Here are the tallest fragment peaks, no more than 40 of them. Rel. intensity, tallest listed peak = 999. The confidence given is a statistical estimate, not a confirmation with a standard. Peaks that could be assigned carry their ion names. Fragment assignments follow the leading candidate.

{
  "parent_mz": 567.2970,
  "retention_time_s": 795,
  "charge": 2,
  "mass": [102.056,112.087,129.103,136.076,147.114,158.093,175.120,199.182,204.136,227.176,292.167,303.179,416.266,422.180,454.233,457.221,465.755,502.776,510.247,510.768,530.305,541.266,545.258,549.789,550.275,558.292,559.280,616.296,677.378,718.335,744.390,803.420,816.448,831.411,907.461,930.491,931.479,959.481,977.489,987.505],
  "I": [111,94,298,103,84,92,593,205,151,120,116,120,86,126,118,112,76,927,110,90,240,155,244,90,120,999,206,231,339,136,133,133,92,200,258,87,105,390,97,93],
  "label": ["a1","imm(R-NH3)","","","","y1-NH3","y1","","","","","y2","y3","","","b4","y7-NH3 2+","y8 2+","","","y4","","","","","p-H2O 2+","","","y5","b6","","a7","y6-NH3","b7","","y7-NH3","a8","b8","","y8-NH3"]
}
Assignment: EGNRFNLQR
Probability correct: 0.99
Mods: none
Precursor error: +5.0 ppm
Explained intensity: 62%
Source protein: DNA helicase HerA, contains HAS-barrel and ATPase domains (SAMN02745219_03189, A0A1M6LMF1)
Position in protein: 163-171
Measured neutral mass: 1132.579 Da
Likely co-fragmented peptide: LLYKAPEDGK [z=2] - 147.114 (y1) | 204.136 (y2) | 227.176 (b2) | 545.258 (y5) | 616.296 (y6) | 744.390 (y7) | 907.461 (y8)

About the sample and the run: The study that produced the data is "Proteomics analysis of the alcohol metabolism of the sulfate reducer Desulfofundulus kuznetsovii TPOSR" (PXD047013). The sample analysed here came from Desulfofundulus sp. TPOSR. Experimental condition: strain: TPOSR (DSM 110707); genome: GCF_011393055.1; material: cells; treatment: methanol (20 mM) as electron donor; time: mid-exponential phase. The proteins had been digested by trypsin. These are HCD spectra acquired on Orbitrap Exploris 480.